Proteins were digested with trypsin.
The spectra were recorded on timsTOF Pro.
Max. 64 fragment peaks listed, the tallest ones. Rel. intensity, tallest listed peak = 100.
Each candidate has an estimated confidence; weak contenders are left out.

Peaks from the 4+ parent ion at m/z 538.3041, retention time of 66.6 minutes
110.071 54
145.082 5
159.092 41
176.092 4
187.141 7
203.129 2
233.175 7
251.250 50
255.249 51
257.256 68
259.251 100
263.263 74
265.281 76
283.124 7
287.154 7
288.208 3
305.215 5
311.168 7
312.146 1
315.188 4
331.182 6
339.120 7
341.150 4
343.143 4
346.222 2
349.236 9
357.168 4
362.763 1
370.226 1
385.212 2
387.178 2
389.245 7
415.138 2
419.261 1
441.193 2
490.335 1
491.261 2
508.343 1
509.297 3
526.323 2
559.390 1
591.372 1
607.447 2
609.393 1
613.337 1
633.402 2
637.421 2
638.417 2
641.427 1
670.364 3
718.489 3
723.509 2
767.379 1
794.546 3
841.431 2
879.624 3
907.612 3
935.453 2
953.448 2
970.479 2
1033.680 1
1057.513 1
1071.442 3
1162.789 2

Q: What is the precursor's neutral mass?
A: Subtract 1.00728 from the m/z and multiply the result by 4: 2149.187 Da.

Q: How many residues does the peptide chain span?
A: Its length is 14 residues.

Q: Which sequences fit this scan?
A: (+304.21)-K(+304.21)GIWSEGNGSHTIR (99%)

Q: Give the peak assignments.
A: 110.071: immonium H | 159.092: immonium W | 288.208: y2 | 305.215: cleaved tag | 389.245: y3 | 613.337: y5 | 670.364: y6 | 767.379: y7-NH3 | 794.546: b2 | 841.431: y8 | 879.624: a3 | 907.612: b3 | 953.448: y9-NH3 | 970.479: y9 | 1057.513: y10